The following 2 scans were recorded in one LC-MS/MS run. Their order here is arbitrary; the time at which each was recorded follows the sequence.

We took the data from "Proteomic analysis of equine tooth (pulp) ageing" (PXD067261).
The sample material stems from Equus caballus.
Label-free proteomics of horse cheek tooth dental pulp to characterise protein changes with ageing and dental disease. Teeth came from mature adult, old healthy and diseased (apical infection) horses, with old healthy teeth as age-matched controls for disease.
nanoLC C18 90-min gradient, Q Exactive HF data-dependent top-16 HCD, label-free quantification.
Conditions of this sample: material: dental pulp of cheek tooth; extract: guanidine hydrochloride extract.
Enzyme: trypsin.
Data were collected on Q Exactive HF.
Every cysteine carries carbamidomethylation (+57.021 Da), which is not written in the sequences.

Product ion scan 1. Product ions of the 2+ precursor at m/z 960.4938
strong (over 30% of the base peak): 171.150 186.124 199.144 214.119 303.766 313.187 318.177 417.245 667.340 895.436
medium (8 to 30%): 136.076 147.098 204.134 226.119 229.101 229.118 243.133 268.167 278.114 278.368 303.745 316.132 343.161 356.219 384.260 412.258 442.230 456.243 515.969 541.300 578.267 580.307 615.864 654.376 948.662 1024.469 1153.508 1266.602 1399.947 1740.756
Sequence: VVNVEIIEEPMSYVGGGK
Certainty: almost certain, 99%
Other candidates: nothing close
Ion assignments: y9 = 895.436; b3 = 313.187; int(VN) = 214.119; y4 = 318.177; a2 = 171.150; y2-H2O = 186.124; y5 = 417.245; b2 = 199.144; y7 = 667.340; int(NVE) = 343.161; y6 = 580.307; int(NVEI) = 456.243; y12 = 1266.602; imm Y = 136.076; a4 = 384.260; int(VNVE) = 442.230; b4 = 412.258; int(PMS) = 316.132; b5 = 541.300; y10 = 1024.469; b6 = 654.376; int(PM) = 229.101; y11 = 1153.508; int(VE) = 229.118; int(PMSYV) = 578.267; y2 = 204.134; int(EI) = 243.133; int(EII) = 356.219
Recorded at 63.3 min

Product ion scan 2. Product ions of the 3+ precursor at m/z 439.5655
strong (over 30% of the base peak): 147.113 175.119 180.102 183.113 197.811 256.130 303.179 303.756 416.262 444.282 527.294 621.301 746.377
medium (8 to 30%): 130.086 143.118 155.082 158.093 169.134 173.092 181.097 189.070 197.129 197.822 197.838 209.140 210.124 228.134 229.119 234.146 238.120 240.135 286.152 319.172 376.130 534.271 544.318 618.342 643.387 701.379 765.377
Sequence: AEKELSDQIQR
Certainty: almost certain, 99%
Other candidates: nothing close
Ion assignments: y1 = 175.119; y6 = 746.377; y2 = 303.179; y4-NH3 = 527.294; y3 = 416.262; b5(2+) = 286.152; y4 = 544.318; y1-NH3 = 158.093; a2 = 173.092
Recorded at 23.7 min